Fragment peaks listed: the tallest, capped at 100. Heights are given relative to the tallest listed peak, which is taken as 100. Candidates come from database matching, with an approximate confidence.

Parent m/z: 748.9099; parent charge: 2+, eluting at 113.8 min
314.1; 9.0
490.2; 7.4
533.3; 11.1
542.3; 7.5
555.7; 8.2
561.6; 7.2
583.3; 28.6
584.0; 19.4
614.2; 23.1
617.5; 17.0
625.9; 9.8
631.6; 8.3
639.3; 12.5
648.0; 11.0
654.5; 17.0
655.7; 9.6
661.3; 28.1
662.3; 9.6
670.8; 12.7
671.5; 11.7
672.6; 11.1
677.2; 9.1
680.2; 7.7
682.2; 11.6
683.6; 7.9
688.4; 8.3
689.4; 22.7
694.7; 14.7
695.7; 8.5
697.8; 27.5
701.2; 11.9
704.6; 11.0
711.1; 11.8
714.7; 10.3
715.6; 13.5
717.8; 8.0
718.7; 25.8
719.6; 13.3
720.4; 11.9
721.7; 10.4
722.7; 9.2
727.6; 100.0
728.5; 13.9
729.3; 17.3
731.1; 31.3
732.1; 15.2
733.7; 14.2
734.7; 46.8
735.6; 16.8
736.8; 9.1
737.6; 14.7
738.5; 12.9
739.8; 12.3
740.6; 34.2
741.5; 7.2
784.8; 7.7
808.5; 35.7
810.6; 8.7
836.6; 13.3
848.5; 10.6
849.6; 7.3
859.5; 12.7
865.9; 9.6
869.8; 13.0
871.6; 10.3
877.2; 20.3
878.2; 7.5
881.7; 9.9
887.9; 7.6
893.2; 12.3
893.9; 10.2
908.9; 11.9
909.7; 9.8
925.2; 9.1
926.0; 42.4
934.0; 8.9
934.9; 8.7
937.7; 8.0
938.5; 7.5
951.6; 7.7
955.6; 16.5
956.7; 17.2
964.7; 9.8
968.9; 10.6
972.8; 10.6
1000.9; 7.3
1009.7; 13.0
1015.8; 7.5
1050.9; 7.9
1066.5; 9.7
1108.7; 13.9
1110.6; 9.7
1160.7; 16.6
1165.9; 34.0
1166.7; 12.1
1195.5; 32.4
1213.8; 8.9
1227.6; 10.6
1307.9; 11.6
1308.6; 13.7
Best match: not identified
Measured neutral mass: 1495.805 Da

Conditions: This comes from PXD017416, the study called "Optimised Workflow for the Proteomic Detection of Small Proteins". Biological source: Bacillus subtilis subsp. subtilis str. 168. Recorded for this sample: strain: 168 trp+; material: cells; extract: Lys-C digest; method: LTQ Orbitrap Elite, CID. Fragmentation was carried out by CID. Fragment tolerance: 0.5 m/z.